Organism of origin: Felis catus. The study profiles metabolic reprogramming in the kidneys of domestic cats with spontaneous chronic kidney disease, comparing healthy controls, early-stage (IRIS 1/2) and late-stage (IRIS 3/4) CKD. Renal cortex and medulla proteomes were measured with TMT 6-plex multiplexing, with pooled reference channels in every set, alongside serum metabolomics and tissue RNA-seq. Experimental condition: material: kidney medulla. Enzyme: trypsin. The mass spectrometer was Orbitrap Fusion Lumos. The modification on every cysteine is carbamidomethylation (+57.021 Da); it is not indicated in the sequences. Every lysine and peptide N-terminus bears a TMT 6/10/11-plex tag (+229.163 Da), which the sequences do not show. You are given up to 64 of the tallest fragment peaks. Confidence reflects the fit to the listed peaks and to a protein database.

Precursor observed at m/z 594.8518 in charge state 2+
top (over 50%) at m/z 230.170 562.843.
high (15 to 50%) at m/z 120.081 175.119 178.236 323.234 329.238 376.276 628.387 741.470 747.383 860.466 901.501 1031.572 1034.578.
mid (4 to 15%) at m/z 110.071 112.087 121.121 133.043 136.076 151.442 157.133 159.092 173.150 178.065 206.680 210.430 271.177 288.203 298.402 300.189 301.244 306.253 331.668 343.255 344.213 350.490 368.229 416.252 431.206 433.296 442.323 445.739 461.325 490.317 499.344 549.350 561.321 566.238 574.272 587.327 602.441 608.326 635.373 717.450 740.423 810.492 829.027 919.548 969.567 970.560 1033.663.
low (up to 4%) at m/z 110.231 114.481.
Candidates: {"VLGEICLR": 0.99}
Chemical formula: C49[13C]4H94N13[15N]O14S; Calculated mass: 1187.6899 Da; Mass error: -0.7 ppm; Intensity explained: 34%; Bond coverage: 7 of 7; Stretches of unproven order: none
Identified fragments:
- y1, 175.119
- y2, 288.203
- y4, 561.321
- y6, 747.383
- y7, 860.466
- b1, 329.238
- b2, 442.323
- b3, 499.344
- b4, 628.387
- b5, 741.470
- b6, 901.501
- y2-NH3, 271.177
- y3-NH3, 431.206
- a1, 301.244
- R-NH3 immonium, 112.087
- C(cam) immonium, 133.043
- tag ion, 230.170